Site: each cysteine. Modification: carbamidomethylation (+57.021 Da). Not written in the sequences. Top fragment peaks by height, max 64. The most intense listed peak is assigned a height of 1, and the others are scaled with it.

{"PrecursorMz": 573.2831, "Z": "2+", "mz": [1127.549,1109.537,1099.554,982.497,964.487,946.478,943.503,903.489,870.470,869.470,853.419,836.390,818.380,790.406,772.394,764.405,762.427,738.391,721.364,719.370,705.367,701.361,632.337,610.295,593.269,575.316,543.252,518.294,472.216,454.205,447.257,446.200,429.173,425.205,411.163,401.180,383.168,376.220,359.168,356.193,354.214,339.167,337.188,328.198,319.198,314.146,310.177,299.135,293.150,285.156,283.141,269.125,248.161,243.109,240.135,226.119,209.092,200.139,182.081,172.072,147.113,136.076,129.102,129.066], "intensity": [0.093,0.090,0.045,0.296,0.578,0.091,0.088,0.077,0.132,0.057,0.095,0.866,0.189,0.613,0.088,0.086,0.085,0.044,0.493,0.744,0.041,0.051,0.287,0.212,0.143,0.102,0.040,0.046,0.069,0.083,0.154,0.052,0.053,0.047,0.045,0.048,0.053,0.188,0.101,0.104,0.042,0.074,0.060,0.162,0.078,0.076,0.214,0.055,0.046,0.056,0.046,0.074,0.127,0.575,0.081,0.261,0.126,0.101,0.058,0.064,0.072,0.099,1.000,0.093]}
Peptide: SDRSFKDKY (confident)
PTMs: none | Calculated monoisotopic mass: 1144.5513 Da | Intensity explained: 30% | Bonds covered: 7 of 8 | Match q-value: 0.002 | Neutral mass: 1144.552 Da | Order not shown by the fragments: S1-D2
Annotated peaks: 182.081 is y1, 310.177 is y2, 425.205 is y3, 943.503 is y7, 359.168 is b3, 446.200 is b4, 593.269 is b5, 721.364 is b6, 836.390 is b7, 964.487 is b8, 293.150 is y2-NH3, 429.173 is b4-NH3, 818.380 is b7-H2O, 946.478 is b8-H2O, 136.076 is imm. Y

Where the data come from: The analysed material came from Caenorhabditis elegans. Sample conditions: strain: syp-4::ha(ie29); gfp::cosa-1(meIs8); genotype: HA-tagged SYP-4, GFP-tagged COSA-1; material: meiotic nuclei from germline; time: young adult (48 hours after L1); medium: peptone-enriched nematode growth medium with E. coli OP50; treatment: bait: anti-HA antibody (SYP-4::HA); extract: anti-HA immunoprecipitation, in-gel digestion. Proteins were digested with chymotrypsin.